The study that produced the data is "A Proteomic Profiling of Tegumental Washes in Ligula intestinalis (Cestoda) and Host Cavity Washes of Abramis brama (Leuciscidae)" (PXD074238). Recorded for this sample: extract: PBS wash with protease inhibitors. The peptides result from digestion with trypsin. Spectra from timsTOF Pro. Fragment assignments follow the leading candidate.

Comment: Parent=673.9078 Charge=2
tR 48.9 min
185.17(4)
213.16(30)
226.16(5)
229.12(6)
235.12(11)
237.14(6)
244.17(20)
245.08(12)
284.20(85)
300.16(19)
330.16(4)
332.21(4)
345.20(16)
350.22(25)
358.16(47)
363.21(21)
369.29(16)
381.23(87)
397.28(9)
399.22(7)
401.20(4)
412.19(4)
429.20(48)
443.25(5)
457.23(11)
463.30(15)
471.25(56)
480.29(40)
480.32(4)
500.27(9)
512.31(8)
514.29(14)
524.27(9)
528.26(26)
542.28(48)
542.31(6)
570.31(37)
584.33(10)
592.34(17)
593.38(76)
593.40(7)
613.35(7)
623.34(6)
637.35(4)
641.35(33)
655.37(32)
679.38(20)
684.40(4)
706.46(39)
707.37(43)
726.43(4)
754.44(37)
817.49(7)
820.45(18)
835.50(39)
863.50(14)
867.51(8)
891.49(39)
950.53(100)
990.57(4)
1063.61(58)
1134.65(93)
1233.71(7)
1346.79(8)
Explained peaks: 950.53 [y8], 1134.65 [y10], 381.23 [y3], 284.20 [b3], 593.38 [y5], 1063.61 [y9], 471.25 [internal IDEI], 429.20 [internal AIDE], 358.16 [internal IDE], 480.29 [y4], 835.50 [y7], 706.46 [y6], 754.44 [b7], 641.35 [b6], 213.16 [b2], 350.22 [internal IVH], 363.21 [y3-H2O], 244.17 [y2], 300.16 [internal AID], 463.30 [internal IIVH], 245.08 [internal DE], 235.12 [internal HP], 397.28 [b4], 867.51 [b8], 512.31 [b5], 1233.71 [y11], 817.49 [y7-H2O], 399.22 [internal VAID], 613.35 [a6], 623.34 [b6-H2O]
Likeliest peptide: IVAIDEIIVHPK
Certainty: almost certain
PTMs: none; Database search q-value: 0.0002; Stretches of unproven order: P11-K12